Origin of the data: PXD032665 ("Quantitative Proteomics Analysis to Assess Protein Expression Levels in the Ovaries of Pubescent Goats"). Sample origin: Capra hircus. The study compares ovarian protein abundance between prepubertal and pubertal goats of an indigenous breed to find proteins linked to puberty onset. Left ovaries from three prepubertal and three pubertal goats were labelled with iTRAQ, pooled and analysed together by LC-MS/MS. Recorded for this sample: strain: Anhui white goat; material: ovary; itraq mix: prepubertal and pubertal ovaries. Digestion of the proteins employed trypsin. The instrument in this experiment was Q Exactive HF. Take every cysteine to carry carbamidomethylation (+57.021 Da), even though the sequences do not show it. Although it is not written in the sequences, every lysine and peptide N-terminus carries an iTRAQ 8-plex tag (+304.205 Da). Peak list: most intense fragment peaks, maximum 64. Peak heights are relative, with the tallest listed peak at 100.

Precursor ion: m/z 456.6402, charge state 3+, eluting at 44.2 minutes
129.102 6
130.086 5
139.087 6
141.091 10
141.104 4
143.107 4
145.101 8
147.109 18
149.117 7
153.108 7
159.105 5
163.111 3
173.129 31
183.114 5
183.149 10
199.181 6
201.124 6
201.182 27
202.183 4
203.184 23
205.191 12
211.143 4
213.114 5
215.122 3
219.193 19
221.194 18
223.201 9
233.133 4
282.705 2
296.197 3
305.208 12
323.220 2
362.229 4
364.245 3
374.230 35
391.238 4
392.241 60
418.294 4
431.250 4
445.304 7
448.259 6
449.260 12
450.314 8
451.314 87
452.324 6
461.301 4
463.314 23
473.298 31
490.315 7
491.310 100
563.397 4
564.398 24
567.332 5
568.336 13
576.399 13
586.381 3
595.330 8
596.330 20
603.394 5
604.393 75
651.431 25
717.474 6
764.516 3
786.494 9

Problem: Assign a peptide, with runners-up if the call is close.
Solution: SVLISLK - 0.98

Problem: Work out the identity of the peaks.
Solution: 451.314 y1, 564.398 y2, 282.705 y2(2+), 651.431 y3, 764.516 y4, 392.241 b1, 491.310 b2, 604.393 b3, 717.474 b4, 473.298 b2-H2O, 586.381 b3-H2O, 786.494 b5-H2O, 364.245 a1, 463.314 a2, 576.399 a3, 173.129 int. IS-CO, 201.124 int. IS, 305.208 cleaved tag